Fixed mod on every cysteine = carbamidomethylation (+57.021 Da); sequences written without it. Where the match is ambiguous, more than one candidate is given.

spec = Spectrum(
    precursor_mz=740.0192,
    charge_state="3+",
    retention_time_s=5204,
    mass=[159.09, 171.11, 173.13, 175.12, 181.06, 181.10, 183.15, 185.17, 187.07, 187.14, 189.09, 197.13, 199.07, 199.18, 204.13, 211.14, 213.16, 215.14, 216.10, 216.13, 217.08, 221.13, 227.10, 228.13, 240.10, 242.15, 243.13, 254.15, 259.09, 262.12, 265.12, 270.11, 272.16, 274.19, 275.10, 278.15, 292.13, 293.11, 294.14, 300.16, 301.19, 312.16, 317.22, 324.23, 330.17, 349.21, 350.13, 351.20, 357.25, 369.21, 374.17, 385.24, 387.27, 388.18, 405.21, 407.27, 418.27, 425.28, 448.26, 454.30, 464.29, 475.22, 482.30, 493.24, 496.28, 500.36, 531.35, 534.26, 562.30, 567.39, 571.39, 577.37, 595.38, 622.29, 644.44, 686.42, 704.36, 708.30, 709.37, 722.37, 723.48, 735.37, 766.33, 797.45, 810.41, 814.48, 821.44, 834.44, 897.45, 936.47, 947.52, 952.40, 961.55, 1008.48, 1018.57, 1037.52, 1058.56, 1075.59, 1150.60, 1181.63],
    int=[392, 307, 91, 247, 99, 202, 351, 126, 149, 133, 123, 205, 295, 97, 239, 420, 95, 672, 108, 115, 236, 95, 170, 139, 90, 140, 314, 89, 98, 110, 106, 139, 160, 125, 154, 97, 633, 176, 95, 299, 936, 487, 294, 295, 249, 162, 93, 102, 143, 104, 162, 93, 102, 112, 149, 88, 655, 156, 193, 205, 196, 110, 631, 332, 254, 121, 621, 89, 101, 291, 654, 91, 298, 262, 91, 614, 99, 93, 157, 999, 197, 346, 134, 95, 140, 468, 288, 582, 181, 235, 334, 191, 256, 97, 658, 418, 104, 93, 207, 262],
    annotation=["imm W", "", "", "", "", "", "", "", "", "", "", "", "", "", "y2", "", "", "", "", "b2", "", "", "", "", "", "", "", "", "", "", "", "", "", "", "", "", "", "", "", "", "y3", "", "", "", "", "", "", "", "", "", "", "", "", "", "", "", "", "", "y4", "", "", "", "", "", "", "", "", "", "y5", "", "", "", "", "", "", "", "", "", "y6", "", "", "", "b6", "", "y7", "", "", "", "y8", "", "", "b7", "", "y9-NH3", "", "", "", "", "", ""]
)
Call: SKEEYEWLQQSTFNFPGK
P(correct): 0.90
PTMs: none | Error: -0.9 ppm | Source protein: Demethylmenaquinone methyltransferase (menG, P67061) | Measured neutral mass: 2217.036 Da
Another precursor seems to contribute: EIYQIVLESQMK/2 at m/z 740.89, with b2 = 243.13, y2 = 278.15, y4 = 493.24, b4 = 534.26, y5 = 622.29, y6 = 735.37, y7 = 834.44, y8 = 947.52, y9 = 1075.59

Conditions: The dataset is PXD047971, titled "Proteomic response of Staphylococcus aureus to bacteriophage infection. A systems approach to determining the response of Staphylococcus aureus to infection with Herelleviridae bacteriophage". The sample originates from Staphylococcus aureus. Experimental condition: strain: SA191REV (sequence type 239); material: cells; medium: LB. Digestion of the proteins employed trypsin. Acquisition was done on Q Exactive HF.